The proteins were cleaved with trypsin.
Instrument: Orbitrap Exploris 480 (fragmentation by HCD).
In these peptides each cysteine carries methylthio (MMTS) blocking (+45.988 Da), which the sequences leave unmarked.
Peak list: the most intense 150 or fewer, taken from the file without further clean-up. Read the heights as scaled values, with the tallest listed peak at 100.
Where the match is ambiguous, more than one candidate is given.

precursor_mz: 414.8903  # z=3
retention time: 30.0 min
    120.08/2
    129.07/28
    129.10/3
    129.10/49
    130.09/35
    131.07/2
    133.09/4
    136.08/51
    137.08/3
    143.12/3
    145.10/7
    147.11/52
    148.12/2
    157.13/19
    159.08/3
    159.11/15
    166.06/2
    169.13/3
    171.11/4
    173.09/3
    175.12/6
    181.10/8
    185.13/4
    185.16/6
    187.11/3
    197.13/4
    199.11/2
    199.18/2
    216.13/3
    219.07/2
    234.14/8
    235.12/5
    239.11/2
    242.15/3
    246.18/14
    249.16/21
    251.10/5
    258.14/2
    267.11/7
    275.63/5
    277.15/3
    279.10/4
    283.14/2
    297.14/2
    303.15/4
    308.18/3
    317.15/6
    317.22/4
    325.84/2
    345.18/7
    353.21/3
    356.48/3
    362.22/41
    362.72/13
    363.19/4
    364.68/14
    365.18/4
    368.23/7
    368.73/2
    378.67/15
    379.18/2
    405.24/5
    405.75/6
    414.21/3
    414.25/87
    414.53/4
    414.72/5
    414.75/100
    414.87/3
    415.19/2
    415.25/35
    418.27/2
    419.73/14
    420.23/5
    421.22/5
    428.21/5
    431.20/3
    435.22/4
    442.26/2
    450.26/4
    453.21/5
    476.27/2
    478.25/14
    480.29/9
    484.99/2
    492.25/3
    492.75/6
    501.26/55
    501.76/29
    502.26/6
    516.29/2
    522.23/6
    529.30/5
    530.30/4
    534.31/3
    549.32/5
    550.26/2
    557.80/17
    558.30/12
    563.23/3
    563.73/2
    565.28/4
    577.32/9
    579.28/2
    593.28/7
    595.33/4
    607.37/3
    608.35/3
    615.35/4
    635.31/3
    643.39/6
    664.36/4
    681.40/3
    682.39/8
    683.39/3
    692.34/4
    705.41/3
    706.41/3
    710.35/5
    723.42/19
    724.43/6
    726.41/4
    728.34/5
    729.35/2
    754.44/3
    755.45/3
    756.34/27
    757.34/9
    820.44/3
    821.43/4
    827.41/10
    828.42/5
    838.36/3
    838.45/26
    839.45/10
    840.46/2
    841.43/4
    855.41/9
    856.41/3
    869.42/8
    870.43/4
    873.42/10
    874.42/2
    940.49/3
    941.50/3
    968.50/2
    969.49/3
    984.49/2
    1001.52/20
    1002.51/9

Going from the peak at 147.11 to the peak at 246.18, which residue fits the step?
The distance between the peaks is 99.07, which fits the residue mass of valine (V), 99.07.

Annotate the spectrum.
m/z 147.11: y1
m/z 246.18: y2
m/z 480.29: y4
m/z 723.42: y6
m/z 362.22: y6++
m/z 838.45: y7
m/z 419.73: y7++
m/z 1001.52: y8
m/z 501.26: y8++
m/z 557.80: y9++
m/z 129.07: b2
m/z 242.15: b3
m/z 129.10: y1-H2O
m/z 130.09: y1-NH3
m/z 705.41: y6-H2O
m/z 353.21: y6-H2O++
m/z 820.44: y7-H2O
m/z 821.43: y7-NH3
m/z 984.49: y8-NH3
m/z 492.25: y8-H2O++
m/z 492.75: y8-NH3++
m/z 157.13: internal-AI-CO
m/z 185.13: internal-AI
m/z 235.12: internal-PH
m/z 249.16: internal-IY-CO
m/z 251.10: internal-YD-CO
m/z 277.15: internal-IY
m/z 279.10: internal-YD
m/z 478.25: internal-SRPH
m/z 522.23: internal-YDSR
m/z 136.08: immonium Y
m/z 137.08: immonium Y M+1
m/z 148.12: y1 M+1
m/z 362.72: y6++ M+1
m/z 420.23: y7++ M+1
m/z 501.76: y8++ M+1
m/z 502.26: y8++ M+2
m/z 558.30: y9++ M+1
m/z 724.43: y6 M+1
m/z 839.45: y7 M+1
m/z 840.46: y7 M+2
m/z 1002.51: y8 M+1

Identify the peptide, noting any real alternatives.
GAIYDSRPHVK 99%

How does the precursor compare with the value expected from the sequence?
The expected m/z is 414.8912, making the error -2.1 ppm.

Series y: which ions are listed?
y1, y2, y4, y6, y7, y8 and y9.